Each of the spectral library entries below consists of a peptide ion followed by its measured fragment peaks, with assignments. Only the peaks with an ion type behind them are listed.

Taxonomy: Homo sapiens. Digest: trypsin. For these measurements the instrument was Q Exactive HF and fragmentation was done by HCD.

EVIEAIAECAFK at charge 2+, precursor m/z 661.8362
102.055:0.092 [a1]
120.081:1.000 [Imm-F]
129.103:0.227 [y1-H2O]
130.086:0.096 [y1-NH3]
147.113:0.172 [y1]
201.124:0.628 [a2]
215.139:0.080 [internal IE-CO]
229.119:0.320 [b2]
243.134:0.168 [internal IE]
294.180:0.075 [y2]
314.172:0.073 [internal IEA]
324.192:0.095 [b3-H2O]
579.256:0.078 [y5-H2O]
597.267:0.080 [y5]
668.309:0.224 [y6]
781.389:0.158 [y7]
852.429:0.335 [y8]
981.473:0.318 [y9]
1094.542:0.189 [y10]
Est. probability: 99%

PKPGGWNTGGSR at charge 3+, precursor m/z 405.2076
159.092:0.406 [Imm-W]
175.119:0.955 [y1]
226.155:0.347 [b2]
319.173:0.236 [y3]
376.194:1.000 [y4]
477.244:0.540 [y5]
486.225:0.238 [y10-NH3^2+]
550.263:0.292 [y11-NH3^2+]
591.287:0.246 [y6]
Est. probability: 99%